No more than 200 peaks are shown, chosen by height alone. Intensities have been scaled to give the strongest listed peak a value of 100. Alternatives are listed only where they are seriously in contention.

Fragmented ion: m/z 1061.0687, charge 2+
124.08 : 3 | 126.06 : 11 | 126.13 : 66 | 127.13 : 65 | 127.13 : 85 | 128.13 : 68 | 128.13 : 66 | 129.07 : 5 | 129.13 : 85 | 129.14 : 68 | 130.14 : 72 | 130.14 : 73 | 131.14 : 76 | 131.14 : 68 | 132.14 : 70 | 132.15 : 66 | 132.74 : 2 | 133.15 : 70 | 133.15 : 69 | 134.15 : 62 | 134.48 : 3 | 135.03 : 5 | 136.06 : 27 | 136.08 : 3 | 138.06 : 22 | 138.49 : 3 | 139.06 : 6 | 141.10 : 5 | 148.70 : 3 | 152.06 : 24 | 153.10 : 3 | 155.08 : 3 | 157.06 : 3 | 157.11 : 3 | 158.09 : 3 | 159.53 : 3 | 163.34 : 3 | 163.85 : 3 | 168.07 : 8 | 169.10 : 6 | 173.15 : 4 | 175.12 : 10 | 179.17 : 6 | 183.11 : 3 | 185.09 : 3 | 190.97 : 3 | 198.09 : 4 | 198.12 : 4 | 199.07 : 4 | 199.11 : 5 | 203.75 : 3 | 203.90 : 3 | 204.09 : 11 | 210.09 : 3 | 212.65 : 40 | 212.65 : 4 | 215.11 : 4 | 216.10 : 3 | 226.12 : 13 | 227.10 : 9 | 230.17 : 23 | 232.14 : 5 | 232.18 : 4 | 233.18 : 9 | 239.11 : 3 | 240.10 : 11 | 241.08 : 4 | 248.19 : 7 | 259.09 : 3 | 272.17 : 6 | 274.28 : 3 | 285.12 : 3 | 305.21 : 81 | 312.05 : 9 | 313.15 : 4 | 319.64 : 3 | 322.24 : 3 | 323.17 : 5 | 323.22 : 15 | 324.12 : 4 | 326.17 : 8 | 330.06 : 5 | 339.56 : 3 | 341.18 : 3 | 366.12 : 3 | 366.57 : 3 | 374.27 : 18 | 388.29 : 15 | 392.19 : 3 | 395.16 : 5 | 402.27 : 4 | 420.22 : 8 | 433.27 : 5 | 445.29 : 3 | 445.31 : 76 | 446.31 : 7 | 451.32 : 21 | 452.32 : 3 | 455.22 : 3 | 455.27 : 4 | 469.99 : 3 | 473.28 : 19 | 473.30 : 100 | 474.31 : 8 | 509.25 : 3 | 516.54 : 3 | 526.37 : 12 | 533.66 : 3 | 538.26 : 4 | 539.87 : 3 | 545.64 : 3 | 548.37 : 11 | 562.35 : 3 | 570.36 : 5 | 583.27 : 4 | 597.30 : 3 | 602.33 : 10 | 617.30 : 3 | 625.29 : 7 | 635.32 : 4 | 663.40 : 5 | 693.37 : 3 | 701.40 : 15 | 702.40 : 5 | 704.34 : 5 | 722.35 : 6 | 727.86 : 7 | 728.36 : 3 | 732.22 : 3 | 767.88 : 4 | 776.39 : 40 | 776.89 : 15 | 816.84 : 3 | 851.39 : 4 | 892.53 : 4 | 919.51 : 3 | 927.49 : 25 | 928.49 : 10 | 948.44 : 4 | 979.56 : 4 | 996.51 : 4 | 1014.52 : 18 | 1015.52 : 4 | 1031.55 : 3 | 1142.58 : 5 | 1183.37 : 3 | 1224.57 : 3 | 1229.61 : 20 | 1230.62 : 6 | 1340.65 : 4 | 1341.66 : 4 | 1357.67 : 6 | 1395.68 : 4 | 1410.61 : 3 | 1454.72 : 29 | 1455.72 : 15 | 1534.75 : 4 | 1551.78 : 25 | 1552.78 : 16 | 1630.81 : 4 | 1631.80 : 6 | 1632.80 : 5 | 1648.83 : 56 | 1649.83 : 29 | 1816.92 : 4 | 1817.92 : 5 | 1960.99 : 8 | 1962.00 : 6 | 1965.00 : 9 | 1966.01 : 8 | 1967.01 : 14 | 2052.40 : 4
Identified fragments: tag reporter at 126.13, tag reporter at 127.13, tag reporter at 127.13, tag reporter at 128.13, tag reporter at 128.13, tag reporter at 129.13, tag reporter at 129.14, tag reporter at 130.14, tag reporter at 130.14, tag reporter at 131.14, tag reporter at 131.14, tag reporter at 132.14, tag reporter at 132.15, tag reporter at 133.15, tag reporter at 133.15, tag reporter at 134.15, AP-CO internal at 141.10, y1-H2O at 157.11, y1-NH3 at 158.09, AP internal at 169.10, y1 at 175.12, SP internal at 185.09, QS-H2O internal at 198.09, PQ-CO internal at 198.12, PE-CO internal at 199.11, y2-NH3 at 215.11, QS internal at 216.10, PQ internal at 226.12, PE internal at 227.10, y2 at 232.14, cleaved tag at 305.21, PQS internal at 313.15, PPQ internal at 323.17, PEV internal at 326.17, a1 at 374.27, b1 at 402.27, PPPQ internal at 420.22, a2 at 445.31, a2 isotope at 446.31, PEVE internal at 455.22, y4-H2O at 455.27, y4 at 473.28, b2 at 473.30, b2 isotope at 474.31, PPQSQ internal at 538.26, b3 at 570.36, PEVEQ internal at 583.27, y5 at 602.33, PPQSQS internal at 625.29, PPPQSQ internal at 635.32, y6 at 701.40, y6 isotope at 702.40, y13²⁺ at 727.86, y13²⁺ isotope at 728.36, y14-NH3²⁺ at 767.88, y14²⁺ at 776.39, y14²⁺ isotope at 776.89, b6 at 892.53, y8 at 927.49, y8 isotope at 928.49, b7 at 979.56, y9-H2O at 996.51, y9 at 1014.52, y9 isotope at 1015.52, y10 at 1142.58, y11 at 1229.61, y11 isotope at 1230.62, y12-NH3 at 1340.65, y12-NH3 isotope at 1341.66, y12 at 1357.67, y13 at 1454.72, y13 isotope at 1455.72, y14-NH3 at 1534.75, y14 at 1551.78, y14 isotope at 1552.78
Proposed peptides:
1) (tmtpro)-PAPPPQSQSPEVEQLGR (confident, 99%)
Chemical formula: C86[13C]7H150N24[15N]2O30
Theoretical neutral mass: 2120.1187 Da
Error: +2.0 ppm
Backbone bonds with an ion: 14 of 16
Observed mass: 2120.123 Da

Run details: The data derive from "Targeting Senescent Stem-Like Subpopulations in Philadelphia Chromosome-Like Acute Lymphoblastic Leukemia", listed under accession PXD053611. Derived from Mus musculus. Experimental condition: run type: fraction series; material: leukemia cells from xenograft; health: CRLF2-rearranged Ph-like B-cell acute lymphoblastic leukemia; treatment: ruxolitinib in vivo; extract: TiO2 phosphopeptide enrichment; mixed channels: ruxolitinib 0, 3, 7, 28, 56 days in two xenograft models; fraction: 12. Cleaved with trypsin. The instrument was Q Exactive HF, and the fragmentation method was HCD.